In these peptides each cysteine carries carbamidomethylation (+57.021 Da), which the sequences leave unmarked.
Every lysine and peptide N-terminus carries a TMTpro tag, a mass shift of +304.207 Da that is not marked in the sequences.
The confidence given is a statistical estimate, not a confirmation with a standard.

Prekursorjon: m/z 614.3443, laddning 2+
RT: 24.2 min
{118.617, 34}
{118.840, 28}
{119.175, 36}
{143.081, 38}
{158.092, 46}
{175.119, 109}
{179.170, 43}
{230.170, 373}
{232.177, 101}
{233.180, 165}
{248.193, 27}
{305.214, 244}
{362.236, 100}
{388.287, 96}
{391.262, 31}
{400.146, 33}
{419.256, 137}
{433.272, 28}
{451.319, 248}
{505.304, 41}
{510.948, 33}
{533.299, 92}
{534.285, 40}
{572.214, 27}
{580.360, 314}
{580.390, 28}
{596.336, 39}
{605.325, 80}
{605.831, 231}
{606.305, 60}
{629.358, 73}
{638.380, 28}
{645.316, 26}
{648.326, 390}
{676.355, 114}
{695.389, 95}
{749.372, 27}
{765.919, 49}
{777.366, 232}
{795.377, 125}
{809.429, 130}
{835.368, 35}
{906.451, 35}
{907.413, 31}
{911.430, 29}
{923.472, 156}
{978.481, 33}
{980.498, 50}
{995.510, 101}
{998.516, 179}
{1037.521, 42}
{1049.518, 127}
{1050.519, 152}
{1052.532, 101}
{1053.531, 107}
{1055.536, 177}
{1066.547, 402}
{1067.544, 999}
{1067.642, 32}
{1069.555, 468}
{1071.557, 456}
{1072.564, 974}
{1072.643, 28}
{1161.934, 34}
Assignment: GGGGN[+0.9840]EK (confidence 98%)
Modified residues: deamidation on N5
Formula: C39[13C]14H88N10[15N]4O18
Precursor mass error: -0.9 ppm
Explained intensity: 26%
Bond coverage: 5 of 6
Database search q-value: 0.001
Taxon: Homo sapiens
Observed mass: 1226.674 Da
Order taken from the database: none
What each peak is:
mz,ion
648.326,b5
580.360,y2
451.319,y1
305.214,cleaved tag
777.366,b6
605.831,precursor-NH3^2+
419.256,b2
809.429,y5
362.236,b1
695.389,y3
533.299,b4
505.304,a4
391.262,a2
749.372,a6

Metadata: Source organism: Homo sapiens. The peptides result from digestion with trypsin. These are HCD spectra acquired on Orbitrap Exploris 480.